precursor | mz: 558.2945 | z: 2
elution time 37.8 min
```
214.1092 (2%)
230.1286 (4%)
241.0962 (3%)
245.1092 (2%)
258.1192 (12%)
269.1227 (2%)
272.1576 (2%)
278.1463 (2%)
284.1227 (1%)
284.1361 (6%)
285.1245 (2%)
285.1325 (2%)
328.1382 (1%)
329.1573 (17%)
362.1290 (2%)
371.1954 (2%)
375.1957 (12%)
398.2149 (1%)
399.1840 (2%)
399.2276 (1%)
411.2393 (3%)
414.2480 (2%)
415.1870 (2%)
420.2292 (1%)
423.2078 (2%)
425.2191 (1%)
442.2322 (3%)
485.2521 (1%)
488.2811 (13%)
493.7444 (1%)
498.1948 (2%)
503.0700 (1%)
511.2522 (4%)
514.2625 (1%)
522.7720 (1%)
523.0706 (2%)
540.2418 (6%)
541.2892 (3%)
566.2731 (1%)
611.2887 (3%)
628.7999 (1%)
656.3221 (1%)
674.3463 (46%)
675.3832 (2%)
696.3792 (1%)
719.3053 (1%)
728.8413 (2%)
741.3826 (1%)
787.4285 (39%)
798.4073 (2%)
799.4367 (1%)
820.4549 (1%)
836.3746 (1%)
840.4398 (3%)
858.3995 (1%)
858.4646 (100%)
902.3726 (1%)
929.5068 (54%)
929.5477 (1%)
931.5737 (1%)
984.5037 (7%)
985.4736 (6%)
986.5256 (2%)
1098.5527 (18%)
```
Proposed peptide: WAALDAIAER
Probability: 0.99
Modified residues: none; Molecular formula: C50H78N14O15; Calculated mass: 1114.5771 Da; Precursor error: -2.4 ppm; Intensity explained: 70%; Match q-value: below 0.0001; Species: Caulobacter vibrioides; Specificity: one end was not made by the enzyme
Identified fragments: y8 = 858.4646, y9 = 929.5068, y6 = 674.3463, y7 = 787.4285, b3 = 329.1573, y4 = 488.2811, b2 = 258.1192, y3 = 375.1957, a2 = 230.1286, b7 = 741.3826

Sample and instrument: The sample is from Caulobacter vibrioides NA1000. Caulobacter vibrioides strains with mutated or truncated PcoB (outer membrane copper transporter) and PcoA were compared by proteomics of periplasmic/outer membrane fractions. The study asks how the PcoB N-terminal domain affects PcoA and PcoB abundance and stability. The sample: strain: NA1000; medium: PYE. Digestion of the proteins employed trypsin. Mass spectrometer used: timsTOF Pro.